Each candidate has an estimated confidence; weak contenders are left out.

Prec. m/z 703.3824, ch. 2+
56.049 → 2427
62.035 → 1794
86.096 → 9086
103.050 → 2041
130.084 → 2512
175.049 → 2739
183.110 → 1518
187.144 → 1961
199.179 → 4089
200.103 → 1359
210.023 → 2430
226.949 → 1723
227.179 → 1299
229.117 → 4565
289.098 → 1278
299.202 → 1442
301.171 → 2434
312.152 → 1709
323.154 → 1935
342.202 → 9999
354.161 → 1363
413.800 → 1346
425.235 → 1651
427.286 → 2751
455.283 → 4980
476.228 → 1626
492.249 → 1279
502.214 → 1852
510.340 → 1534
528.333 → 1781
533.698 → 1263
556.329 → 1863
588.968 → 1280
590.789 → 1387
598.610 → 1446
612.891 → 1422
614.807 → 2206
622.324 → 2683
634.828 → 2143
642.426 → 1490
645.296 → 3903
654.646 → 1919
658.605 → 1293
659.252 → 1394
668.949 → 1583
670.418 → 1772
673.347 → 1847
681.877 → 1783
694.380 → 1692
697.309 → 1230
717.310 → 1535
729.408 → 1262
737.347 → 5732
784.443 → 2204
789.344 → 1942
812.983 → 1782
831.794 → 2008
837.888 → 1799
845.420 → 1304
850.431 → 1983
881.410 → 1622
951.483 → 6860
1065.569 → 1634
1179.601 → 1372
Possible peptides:
#1 LLDITLDGSIM[Oxidation]AK (99%)
Molecular formula: C61H108N14O21S
Calculated mass: 1404.7534 Da
Bonds covered: 6 of 12
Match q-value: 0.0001
Organism: Haloferax mediterranei
Residues the ladder does not order: G8-K13
Explained peaks: Imm-L/I 86.096 | a2+ 199.179 | b2+ 227.179 | b3+ 342.202 | b4+ 455.283 | b5+ 556.329 | y6+ 622.324 | y7-CH4SO+ 673.347 | precursor-H2O++ 694.380 | y7+ 737.347 | b7+ 784.443 | y8+ 850.431 | y9+ 951.483 | y11+ 1179.601

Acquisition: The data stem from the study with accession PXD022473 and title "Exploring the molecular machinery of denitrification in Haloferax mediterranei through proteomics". Sample from Haloferax mediterranei ATCC 33500. The sample: strain: R-4 (ATCC 33500); material: membrane fraction (detergent micelles); genotype: wild type; treatment: anaerobic with 50 mM nitrate (denitrifying); time: 6 days anaerobic incubation; medium: 20% salt water with 0.5% yeast extract; extract: Triton X-100 solubilised membrane proteins; method: reversed-phase peptide LC, positive ESI QTOF, Auto MS/MS. The peptides result from digestion with trypsin. How were the ions fragmented? By CID.